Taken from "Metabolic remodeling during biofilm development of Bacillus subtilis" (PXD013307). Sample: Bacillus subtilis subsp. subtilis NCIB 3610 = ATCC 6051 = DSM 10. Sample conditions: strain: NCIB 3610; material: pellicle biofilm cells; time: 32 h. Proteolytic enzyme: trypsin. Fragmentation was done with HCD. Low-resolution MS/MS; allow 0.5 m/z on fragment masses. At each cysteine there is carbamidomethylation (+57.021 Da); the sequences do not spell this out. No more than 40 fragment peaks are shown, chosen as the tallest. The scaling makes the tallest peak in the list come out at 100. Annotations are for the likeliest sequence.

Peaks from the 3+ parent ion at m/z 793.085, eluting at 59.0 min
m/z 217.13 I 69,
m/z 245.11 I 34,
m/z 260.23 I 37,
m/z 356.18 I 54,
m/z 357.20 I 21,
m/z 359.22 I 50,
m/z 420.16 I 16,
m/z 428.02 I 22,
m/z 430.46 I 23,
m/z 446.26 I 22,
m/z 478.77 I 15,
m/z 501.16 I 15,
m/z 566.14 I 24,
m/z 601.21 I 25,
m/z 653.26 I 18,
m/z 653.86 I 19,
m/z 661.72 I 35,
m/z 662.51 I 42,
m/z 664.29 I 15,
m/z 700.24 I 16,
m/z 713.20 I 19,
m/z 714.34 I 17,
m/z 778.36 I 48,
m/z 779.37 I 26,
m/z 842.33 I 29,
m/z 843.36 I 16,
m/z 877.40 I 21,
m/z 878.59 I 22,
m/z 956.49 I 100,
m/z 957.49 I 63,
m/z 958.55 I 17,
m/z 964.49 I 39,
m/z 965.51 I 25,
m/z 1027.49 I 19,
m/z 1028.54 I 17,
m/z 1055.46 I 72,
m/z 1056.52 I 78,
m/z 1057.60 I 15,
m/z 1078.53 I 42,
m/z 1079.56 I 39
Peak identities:
mz,ion
260.23,y2 +LK
359.22,y3 +V
664.29,y6 +SFA
778.36,y7 +N
877.40,y8 +V
964.49,y9 +S
1078.53,y10 +N
661.72,y12^2 +PF
356.18,b3 +AFH
566.14,b5 +PI
713.20,b6 +F
842.33,b7 +E
956.49,b8 +N
478.77,b8^2
1055.46,b9 +V
1027.49,a9
779.37,y7 M+1
843.36,b7 M+1
957.49,b8 M+1
965.51,y9 M+1
Peptide: AFHPIFENVPFNSVNSFAVLK
Certainty: confident
Close rivals: none in contention
Modified residues: none
Intensity explained: 58%
Backbone bonds with an ion: 13 of 20
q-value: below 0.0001
Protein match: Uncharacterized protein YfmG (yfmG, O34722)
Protein positions: 412-432
Organism: Bacillus subtilis
Precursor neutral mass: 2376.233 Da
Residues whose order the peaks leave open: A1-H3, P4-I5, P10-F11, S16-A18, L20-K21